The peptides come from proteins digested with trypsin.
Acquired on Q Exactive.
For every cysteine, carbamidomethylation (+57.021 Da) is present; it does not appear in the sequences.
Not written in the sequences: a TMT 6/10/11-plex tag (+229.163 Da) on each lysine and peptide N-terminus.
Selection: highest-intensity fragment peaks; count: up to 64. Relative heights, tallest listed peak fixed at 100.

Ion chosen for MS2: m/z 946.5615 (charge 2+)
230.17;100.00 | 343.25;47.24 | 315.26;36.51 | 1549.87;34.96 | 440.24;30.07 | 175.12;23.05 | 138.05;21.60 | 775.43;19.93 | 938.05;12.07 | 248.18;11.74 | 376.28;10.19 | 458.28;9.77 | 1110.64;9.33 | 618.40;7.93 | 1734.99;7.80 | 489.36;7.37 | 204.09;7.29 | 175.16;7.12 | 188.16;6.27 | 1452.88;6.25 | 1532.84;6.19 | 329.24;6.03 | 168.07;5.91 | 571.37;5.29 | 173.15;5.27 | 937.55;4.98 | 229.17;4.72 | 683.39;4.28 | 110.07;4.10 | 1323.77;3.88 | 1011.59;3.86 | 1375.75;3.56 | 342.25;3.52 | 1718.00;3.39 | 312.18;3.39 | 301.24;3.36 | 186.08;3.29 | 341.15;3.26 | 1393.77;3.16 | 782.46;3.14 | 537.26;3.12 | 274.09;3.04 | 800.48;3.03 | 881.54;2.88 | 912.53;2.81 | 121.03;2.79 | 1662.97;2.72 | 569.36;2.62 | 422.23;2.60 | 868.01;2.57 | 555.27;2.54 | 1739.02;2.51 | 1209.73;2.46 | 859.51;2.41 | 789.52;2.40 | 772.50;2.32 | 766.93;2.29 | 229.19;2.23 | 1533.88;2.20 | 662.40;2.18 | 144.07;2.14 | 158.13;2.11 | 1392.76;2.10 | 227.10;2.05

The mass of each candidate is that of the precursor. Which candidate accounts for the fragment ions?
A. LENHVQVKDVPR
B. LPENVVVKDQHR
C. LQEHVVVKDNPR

Option: B; peptide: LPENVVVKDQHR. Matched b and y ions by option: 6 for A, 20 for B and 6 for C.

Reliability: 0.99
Ions assigned: 230.17 is tag ion; 343.25 is b1+; 315.26 is a1+; 1549.87 is y11+; 440.24 is y3+; 175.12 is y1+; 775.43 is y11++; 938.05 is p-NH3++; 1110.64 is y7+; 1452.88 is b9+; 1532.84 is y11-NH3+; 937.55 is p-H2O++; 683.39 is b4+; 110.07 is imm H; 1323.77 is y9+; 1011.59 is y6+; 1718.00 is b11+; 312.18 is y2+; 341.15 is int PEN; 782.46 is b5+; 537.26 is y4-H2O+; 881.54 is b6+; 912.53 is y5+; 569.36 is b3+; 422.23 is y3-H2O+; 555.27 is y4+; 1209.73 is y8+; 859.51 is b11++; 766.93 is y11-NH3++; 662.40 is y9++; 227.10 is int PE